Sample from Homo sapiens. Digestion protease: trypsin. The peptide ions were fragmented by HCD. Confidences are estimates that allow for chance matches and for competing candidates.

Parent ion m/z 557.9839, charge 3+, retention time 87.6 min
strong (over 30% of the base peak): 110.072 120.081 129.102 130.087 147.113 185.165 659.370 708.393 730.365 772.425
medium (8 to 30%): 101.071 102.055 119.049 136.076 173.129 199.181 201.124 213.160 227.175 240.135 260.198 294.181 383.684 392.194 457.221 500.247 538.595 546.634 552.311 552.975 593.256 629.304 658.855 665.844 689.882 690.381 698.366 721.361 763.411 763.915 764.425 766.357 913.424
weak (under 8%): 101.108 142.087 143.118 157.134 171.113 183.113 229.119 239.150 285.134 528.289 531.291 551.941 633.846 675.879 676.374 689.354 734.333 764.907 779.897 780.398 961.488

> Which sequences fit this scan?
1) KQVEILNRYPHFK (near certain)

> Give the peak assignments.
147.113 -> y1; 294.181 -> y2; 528.289 -> y4; 961.488 -> y7; 658.855 -> y10++; 708.393 -> y11++; 772.425 -> y12++; 689.882 -> b11++; 763.411 -> b12++; 129.102 -> y1-H2O; 130.087 -> y1-NH3; 763.915 -> y12-NH3++; 239.150 -> b2-H2O; 240.135 -> b2-NH3; 120.081 -> b2-H2O++; 101.108 -> a1; 552.311 -> parent-NH3+++; 101.071 -> imm. Q; 102.055 -> imm. E; 110.072 -> imm. H; 136.076 -> imm. Y; 690.381 -> b11++ 13C

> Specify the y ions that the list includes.
y1, y2, y4, y7, y10, y11 and y12.